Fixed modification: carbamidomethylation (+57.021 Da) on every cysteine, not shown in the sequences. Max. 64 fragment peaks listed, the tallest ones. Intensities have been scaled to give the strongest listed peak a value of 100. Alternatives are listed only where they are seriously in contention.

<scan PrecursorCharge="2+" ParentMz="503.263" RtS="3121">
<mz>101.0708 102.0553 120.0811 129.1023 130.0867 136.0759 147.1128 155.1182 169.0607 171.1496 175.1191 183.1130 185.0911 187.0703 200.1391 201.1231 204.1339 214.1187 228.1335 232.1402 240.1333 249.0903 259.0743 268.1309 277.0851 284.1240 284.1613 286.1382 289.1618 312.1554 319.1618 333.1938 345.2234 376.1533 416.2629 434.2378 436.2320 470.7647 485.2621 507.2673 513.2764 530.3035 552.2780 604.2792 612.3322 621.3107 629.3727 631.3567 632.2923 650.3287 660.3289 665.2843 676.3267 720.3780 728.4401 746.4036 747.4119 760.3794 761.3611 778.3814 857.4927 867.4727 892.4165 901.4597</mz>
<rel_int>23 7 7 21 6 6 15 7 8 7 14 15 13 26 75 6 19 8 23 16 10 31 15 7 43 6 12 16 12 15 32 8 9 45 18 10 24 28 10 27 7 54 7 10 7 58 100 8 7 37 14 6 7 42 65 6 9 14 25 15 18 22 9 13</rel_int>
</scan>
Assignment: EGVVNAFGGR [70%] / M[Oxidation]EVVNALGR isolated at M+1 [20%]
More than one sequence is compatible with the scan.
Precursor neutral mass: 1004.511 Da
Fragment annotation, assuming the first: [(102.0553, "a1"), (120.0811, "F immonium"), (169.0607, "b2-H2O"), (175.1191, "y1"), (187.0703, "b2"), (232.1402, "y2"), (268.1309, "b3-H2O"), (286.1382, "b3"), (289.1618, "y3"), (436.2320, "y4"), (507.2673, "y5"), (552.2780, "b6-H2O"), (604.2792, "y6-NH3"), (621.3107, "y6"), (720.3780, "y7")]

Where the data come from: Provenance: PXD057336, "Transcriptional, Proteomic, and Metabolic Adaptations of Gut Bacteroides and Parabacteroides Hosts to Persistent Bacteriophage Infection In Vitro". Proteins were cut into peptides with trypsin. Fragmentation: HCD; instrument: Orbitrap Exploris 480.